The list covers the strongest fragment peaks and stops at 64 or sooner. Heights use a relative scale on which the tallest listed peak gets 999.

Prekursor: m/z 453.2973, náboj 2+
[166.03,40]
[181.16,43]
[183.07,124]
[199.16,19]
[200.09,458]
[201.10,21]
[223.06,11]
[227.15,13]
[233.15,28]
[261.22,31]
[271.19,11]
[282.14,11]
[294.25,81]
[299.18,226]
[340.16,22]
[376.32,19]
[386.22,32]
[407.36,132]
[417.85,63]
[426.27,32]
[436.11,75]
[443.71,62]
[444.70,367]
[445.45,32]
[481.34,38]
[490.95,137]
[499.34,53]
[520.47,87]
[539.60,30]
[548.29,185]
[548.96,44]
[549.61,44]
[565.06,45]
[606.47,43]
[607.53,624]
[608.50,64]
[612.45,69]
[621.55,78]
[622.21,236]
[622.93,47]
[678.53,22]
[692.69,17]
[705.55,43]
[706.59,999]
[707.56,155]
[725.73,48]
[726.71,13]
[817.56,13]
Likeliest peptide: AQVSLLIR(+6)
Certainty: very strong, 99%
PTMs: a heavy SILAC label on R8
Monoisotopic mass: 904.5801 Da
Share of listed intensity explained: 71%
Bond coverage: 7 of 7
Protein: Prohibitin-2 (PHB2, Q99623)
Organism: Homo sapiens
Precursor neutral mass: 904.580 Da
Order taken from the database: none
Identified fragments: y6 = 706.59; y5 = 607.53; b2 = 200.09; precursor-H2O++ = 444.70; b3 = 299.18; y6 iso1 = 707.56; y3 = 407.36; b2-NH3 = 183.07; y4 = 520.47; y2 = 294.25; b6 = 612.45; y5 iso1 = 608.50; y7++ = 417.85; b5 = 499.34; y1 = 181.16; b5-H2O = 481.34; b4 = 386.22; a3 = 271.19

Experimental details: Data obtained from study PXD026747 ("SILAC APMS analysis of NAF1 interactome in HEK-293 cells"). The material is from Homo sapiens. Affinity purification of GFP-tagged H/ACA RNP proteins (NAF1, NHP2, GAR1) from inducible HEK293 cells with SILAC labelling against control cells without the tagged protein. The aim is to map the interactome and the assembly intermediates of box H/ACA RNPs. Experimental condition: strain: Flp-In T-REx 293; material: cells; time: 3 h induction. Protease: trypsin. Instrument: LTQ Orbitrap Elite. Fragment tolerance: 0.5 m/z.